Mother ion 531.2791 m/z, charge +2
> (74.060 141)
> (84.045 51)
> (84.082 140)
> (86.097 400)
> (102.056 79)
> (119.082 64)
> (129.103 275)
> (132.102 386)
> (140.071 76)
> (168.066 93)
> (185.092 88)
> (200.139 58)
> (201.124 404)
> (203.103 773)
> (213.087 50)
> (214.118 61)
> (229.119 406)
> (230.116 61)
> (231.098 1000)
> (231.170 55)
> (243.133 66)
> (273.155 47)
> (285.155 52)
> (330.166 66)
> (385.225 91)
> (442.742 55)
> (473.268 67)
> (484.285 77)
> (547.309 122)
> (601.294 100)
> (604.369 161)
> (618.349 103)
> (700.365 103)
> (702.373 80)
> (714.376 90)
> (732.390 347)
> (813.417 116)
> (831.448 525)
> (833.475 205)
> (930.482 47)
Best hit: TEVNAKASEI [very strong]
Chemical formula: C44H76N12O18; Explained intensity: 74%; Cleavages seen: 6 of 9; Source protein: Leucine zipper putative tumor suppressor 1 (LZTS1, Q9Y250); Organism: Homo sapiens; Observed mass: 1060.544 Da; Residues the ladder does not order: T1-E2, K6-A7, S8-E9
Explained peaks:
132.102	y1
547.309	y5
618.349	y6
732.390	y7
831.448	y8
231.098	b2
330.166	b3
714.376	b7
243.133	y2-H2O
213.087	b2-H2O
74.060	a1
203.103	a2
200.139	internal AK
201.124	internal EV-CO
214.118	internal VN
229.119	internal EV
285.155	internal VNA
84.045	immonium E-H2O
84.082	immonium K-NH3
86.097	immonium L/I
102.056	immonium E

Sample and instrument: The analysed material came from Homo sapiens. Sample details: extract: MHC class I immunoprecipitated peptides. Digestion: none; peptides measured without protease treatment. The spectra were recorded on orbitrap.